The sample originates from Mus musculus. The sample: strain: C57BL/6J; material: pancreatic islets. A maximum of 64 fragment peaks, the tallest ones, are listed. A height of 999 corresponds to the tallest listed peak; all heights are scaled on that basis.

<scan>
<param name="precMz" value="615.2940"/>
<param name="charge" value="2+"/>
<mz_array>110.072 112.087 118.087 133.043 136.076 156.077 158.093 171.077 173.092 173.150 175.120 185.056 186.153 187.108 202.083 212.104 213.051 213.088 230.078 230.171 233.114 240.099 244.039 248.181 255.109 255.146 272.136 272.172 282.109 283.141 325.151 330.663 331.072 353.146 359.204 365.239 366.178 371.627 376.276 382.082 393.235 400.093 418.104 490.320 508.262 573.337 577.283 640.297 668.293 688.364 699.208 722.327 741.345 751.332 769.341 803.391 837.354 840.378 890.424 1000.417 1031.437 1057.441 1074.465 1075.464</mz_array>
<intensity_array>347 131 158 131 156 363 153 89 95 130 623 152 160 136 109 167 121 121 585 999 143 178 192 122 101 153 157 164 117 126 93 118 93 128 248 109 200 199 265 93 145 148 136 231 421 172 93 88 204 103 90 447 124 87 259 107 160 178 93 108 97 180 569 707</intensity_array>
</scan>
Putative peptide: (+229.16)-YN(+0.98)C(+57.02)TATNR (99%)
Share of listed intensity explained: 36%; Cleavages seen: 6 of 7; From protein: Neural cell adhesion molecule 2 (Ncam2, O35136); Residues: 473-480; Taxon: Mus musculus; Neutral mass: 1228.573 Da; Order taken from the database: T6-N7
Peak assignments: Imm-R-NH3 = 112.087, Imm-C(cam) = 133.043, Imm-Y = 136.076, y1-NH3 = 158.093, y1 = 175.120, cleaved tag = 230.171, y2-NH3 = 272.136, a1 = 365.239, b1 = 393.235, b2 = 508.262, a3 = 640.297, b3 = 668.293, y6 = 722.327, a4 = 741.345, b4-H2O = 751.332, b4 = 769.341, y7 = 837.354, b5 = 840.378